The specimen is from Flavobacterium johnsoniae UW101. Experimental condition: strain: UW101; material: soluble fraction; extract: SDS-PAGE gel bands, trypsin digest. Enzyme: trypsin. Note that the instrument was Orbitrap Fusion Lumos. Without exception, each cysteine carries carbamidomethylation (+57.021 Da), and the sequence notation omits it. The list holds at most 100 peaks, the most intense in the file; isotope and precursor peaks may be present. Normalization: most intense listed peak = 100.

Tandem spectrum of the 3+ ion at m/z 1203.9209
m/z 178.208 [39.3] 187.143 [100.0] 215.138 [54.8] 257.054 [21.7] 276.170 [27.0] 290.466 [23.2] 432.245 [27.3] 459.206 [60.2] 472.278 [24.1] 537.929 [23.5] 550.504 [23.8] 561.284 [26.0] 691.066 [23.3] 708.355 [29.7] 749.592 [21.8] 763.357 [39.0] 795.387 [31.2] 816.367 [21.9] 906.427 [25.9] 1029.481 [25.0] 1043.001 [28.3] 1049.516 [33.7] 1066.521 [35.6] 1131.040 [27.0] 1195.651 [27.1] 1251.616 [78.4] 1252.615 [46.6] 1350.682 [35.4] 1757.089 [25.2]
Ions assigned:
mz,ion
432.245,y4
561.284,y5
708.355,y6
795.387,y7
1251.616,y12
1350.682,y13
215.138,b2
459.206,b4
1049.516,y10-17
763.357,b14-17^2+
1029.481,b19-18^2+
187.143,a2
276.170,FK internal
1252.615,y12 13C
Peptide candidates: {"TLEDFKPEMVAGHSLGEFSALVANGTLSFEDGLK": "90%"}
Modifications: none
Chemical formula: C161H249N39O53S
Precursor mass error: -8.3 ppm
Matched intensity: 61%
Bond coverage: 8 of 33
Protein: Malonyl CoA-acyl carrier protein transacylase (Fjoh_1730, A5FJ54)
Position in protein: 74-107
Order not fixed by the main ion series: T1-L2, E3-D4, F5-L21, A23-L27, D31-K34